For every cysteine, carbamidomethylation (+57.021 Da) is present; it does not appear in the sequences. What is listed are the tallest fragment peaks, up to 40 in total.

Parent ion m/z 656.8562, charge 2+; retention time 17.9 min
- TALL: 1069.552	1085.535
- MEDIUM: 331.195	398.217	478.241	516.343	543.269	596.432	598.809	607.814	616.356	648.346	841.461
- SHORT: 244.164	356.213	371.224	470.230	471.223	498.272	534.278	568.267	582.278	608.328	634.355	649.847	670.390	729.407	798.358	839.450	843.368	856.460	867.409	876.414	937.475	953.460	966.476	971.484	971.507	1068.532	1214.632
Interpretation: VKNDQLHFSPK (99%)
Modified residues: none | Theoretical neutral mass: 1311.6935 Da | Error: +3.3 ppm | Neutral mass: 1311.698 Da
Assigned peaks: 244.16 y2 +PK; 331.20 y3 +S; 856.46 y7; 971.48 y8 +D; 1085.54 y9 +N; 543.27 y9(2+); 598.81 y10-17(2+); 568.27 b5-17; 398.22 int LHF

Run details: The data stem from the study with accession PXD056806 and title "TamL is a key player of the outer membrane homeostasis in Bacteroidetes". Organism of origin: Flavobacterium johnsoniae. Experimental condition: medium: CYE medium. Enzymatic digestion was performed using trypsin. Which instrument? timsTOF Pro.